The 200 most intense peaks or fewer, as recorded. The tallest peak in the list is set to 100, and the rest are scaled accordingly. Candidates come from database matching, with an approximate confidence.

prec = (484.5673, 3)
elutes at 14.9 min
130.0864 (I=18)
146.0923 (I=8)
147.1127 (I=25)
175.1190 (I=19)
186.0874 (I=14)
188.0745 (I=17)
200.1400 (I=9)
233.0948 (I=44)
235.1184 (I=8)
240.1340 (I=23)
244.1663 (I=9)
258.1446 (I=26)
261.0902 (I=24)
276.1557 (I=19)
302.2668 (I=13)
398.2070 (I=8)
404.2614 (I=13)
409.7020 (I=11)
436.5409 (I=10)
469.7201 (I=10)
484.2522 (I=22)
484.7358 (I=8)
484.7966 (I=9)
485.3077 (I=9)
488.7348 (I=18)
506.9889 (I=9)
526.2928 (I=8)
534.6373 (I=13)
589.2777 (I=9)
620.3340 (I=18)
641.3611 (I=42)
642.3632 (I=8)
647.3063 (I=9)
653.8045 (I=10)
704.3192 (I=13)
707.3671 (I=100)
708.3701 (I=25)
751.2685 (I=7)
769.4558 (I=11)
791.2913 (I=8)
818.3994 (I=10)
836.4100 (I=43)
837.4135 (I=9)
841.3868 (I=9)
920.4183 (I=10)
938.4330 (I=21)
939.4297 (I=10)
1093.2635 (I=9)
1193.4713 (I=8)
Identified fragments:
- y1 +K, 147.1127
- y2 +E, 276.1557
- y6, 647.3063
- y7 +G, 704.3192
- y8 +H, 841.3868
- y9 +P, 938.4330
- y9^2, 469.7201
- b10^2, 488.7348
- y1-NH3, 130.0864
- y2-H2O, 258.1446
- y9-H2O, 920.4183
- y11-H2O^2, 589.2777
- y12-NH3^2, 653.8045
- y9 isotope, 939.4297
Possible identities:
* AGQEKPHGGNAEEK [99%]
Modified residues: none | Molecular formula: C59H94N20O23 | Monoisotopic mass: 1450.6801 Da | Mass error: +0.0 ppm | Explained intensity: 25% | Cleavages seen: 7 of 13 | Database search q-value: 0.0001 | From protein: Msx2-interacting protein (Spen, Q62504) | Protein positions: 1160-1173

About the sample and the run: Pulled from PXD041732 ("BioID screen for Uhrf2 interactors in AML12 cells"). The sample was obtained from Mus musculus. The study asks which proteins interact with the ubiquitin ligase Uhrf2 in hepatocytes, since Uhrf2 regulates liver regeneration. AML12 cells with doxycycline-inducible Uhrf2-BioID were biotin-labelled, some also treated with the proteasome inhibitor MG-132, and biotinylated proteins were pulled down with streptavidin for mass spectrometry. Sample conditions: strain: AML12; material: hepatocyte cell line cells; genotype: doxycycline-inducible Uhrf2-BioID; treatment: doxycycline + MG-132; dose: doxycycline 10 ug/ml, MG-132 5 uM; medium: DMEM, 10% FBS, 1% penicillin/streptomycin, 50 uM biotin; extract: streptavidin pull-down of biotinylated proteins. The protein sample was treated with trypsin for digestion. Which instrument? Q Exactive HF.